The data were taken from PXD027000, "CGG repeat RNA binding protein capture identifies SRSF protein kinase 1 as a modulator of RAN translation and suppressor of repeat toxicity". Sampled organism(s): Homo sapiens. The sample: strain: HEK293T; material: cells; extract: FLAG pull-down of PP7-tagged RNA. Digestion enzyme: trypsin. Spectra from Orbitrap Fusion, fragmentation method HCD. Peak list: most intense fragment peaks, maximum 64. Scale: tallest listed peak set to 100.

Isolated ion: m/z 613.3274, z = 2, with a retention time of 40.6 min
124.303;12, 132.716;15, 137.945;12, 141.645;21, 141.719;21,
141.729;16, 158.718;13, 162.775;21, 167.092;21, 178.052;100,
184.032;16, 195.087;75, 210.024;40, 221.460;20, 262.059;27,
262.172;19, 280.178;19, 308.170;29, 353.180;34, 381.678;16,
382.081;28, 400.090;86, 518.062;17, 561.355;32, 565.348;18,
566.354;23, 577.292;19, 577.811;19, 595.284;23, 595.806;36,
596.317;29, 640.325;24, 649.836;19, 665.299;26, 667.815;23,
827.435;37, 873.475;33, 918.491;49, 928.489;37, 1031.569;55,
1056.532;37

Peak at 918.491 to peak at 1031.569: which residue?
A residue mass of 113.084, that of leucine or isoleucine (L/I), matches the observed gap of 113.078.

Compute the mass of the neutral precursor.
1224.640 Da = 2 × (m/z − 1.00728).

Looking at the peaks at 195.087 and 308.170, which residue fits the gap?
The gap comes to 113.083. The residue that fits is leucine or isoleucine (L/I), residue mass 113.084.

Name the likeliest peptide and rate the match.
GHLENNPALEK(+4.03)
ID confidence: almost certain

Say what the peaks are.
195.087 -> b_2 | 1031.569 -> y_9 | 918.491 -> y_8 | 561.355 -> y_5 | 308.170 -> b_3 | 665.299 -> b_6 | 167.092 -> a_2 | 262.172 -> y_2-H2O | 280.178 -> y_2 | 381.678 -> b_7^2

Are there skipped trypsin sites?
No, none.

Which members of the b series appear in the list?
b2, b3, b6 and b7.

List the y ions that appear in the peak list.
y2, y5, y8 and y9.